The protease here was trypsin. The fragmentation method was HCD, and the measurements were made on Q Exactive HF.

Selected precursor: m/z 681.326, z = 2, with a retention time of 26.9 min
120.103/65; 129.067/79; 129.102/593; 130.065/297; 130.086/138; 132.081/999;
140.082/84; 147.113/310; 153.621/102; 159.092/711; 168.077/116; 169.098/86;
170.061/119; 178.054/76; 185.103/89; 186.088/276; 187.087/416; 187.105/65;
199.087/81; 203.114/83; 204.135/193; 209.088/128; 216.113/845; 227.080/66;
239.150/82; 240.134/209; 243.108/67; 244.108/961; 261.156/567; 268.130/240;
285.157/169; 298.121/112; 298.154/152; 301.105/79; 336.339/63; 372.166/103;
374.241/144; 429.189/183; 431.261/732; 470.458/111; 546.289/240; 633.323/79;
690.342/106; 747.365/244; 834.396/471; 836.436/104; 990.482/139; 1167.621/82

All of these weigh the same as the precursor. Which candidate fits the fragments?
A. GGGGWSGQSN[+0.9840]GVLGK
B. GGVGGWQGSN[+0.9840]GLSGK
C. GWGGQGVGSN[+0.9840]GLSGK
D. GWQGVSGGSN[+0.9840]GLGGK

Candidate D.

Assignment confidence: very high
Peak identities: y1-H2O at 129.10 | y1-NH3 at 130.09 | y1 at 147.11 | imm(W) at 159.09 | int QG at 186.09 | y2 at 204.14 | a2 at 216.11 | b2 at 244.11 | y3 at 261.16 | int QGV at 285.16 | b3 at 372.17 | y4 at 374.24 | b4 at 429.19 | y5 at 431.26 | y6 at 546.29 | y7 at 633.32 | y8 at 690.34 | y9 at 747.37 | y10 at 834.40 | y12 at 990.48